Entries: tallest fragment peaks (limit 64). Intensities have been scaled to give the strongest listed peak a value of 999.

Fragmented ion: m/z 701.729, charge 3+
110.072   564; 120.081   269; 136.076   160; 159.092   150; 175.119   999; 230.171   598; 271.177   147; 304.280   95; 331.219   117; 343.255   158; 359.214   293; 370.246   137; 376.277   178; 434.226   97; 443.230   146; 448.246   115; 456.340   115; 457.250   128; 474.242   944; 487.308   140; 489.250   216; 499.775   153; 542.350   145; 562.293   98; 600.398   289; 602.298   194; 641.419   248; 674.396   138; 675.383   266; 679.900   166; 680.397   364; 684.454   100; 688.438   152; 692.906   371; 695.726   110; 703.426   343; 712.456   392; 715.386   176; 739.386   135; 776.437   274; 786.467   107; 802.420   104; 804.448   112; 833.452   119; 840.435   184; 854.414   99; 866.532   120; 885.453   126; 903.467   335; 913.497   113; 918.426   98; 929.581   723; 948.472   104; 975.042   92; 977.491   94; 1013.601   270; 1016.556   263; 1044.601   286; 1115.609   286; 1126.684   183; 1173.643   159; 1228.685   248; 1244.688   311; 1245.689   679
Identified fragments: 376.277 [y1]; 739.386 [y4]; 840.435 [y5]; 977.491 [y6]; 489.250 [y6^2]; 542.350 [b3]; 641.419 [b4]; 712.456 [b5]; 866.532 [b7]; 1013.601 [b8]; 1126.684 [b9]; 675.383 [y4-CH4SO]; 776.437 [y5-CH4SO]; 913.497 [y6-CH4SO]; 457.250 [y6-CH4SO^2]; 1173.643 [y8-CH4SO]; 680.397 [parent-CH4SO^3]; 695.726 [parent-H2O^3]; 110.072 [imm. H]; 120.081 [imm. F]; 230.171 [whole tag]
Shortlist:
  [TMT6plex]-VNVVAPGFIHTDM[Oxidation]TK[TMT6plex], probability 99%
Mods: a TMT 6/10/11-plex tag on the N-terminus, oxidation on M13 and a TMT 6/10/11-plex tag on K15
Monoisotopic mass: 2102.1600 Da
Share of listed intensity explained: 33%
Organism: Rattus norvegicus
Observed mass: 2102.165 Da
Order taken from the database: V1-V3, P6-G7, D12-T14

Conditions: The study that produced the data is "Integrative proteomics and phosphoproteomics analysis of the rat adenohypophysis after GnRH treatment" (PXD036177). The sample comes from Rattus norvegicus. Experimental condition: material: adenohypophysis; multiplexed conditions: negative control and GnRH (gonadorelin) treated. Cleaved with trypsin. Note that the data were acquired on Q Exactive HF with HCD fragmentation.